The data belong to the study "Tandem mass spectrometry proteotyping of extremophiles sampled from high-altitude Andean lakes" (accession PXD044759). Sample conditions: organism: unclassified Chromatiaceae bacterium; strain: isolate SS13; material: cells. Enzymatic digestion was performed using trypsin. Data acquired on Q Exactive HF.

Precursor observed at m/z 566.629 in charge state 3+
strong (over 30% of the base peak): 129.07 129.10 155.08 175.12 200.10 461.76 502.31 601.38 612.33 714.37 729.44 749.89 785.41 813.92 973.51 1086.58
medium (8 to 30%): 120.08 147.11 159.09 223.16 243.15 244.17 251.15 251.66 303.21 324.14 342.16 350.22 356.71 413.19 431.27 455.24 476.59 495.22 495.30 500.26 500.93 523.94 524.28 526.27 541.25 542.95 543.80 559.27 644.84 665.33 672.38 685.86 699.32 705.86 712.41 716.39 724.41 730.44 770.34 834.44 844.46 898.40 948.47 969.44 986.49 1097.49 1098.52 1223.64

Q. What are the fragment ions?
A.
mz,ion
175.12,y1
303.21,y2
431.27,y3
502.31,y4
251.66,y4^2+
601.38,y5
844.46,y7
973.51,y8
1086.58,y9
543.80,y9^2+
1223.64,y10
612.33,y10^2+
685.86,y11^2+
714.37,y12^2+
749.89,y13^2+
500.26,y13^3+
785.41,y14^2+
523.94,y14^3+
813.92,y15^2+
542.95,y15^3+
129.07,b2
200.10,b3
969.44,b10
1097.49,b11
243.15,y4-17^2+
712.41,y6-17
356.71,y6-17^2+
705.86,y12-17^2+
223.16,HI-28 internal
251.15,HI internal
342.16,GFH internal
413.19,AGFH internal
455.24,GFHI internal
495.22,HIED internal
120.08,imm(F)
524.28,y14^3+ iso1

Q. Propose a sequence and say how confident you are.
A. AGAAGFHIEDQVAQKR
Confidence: 0.99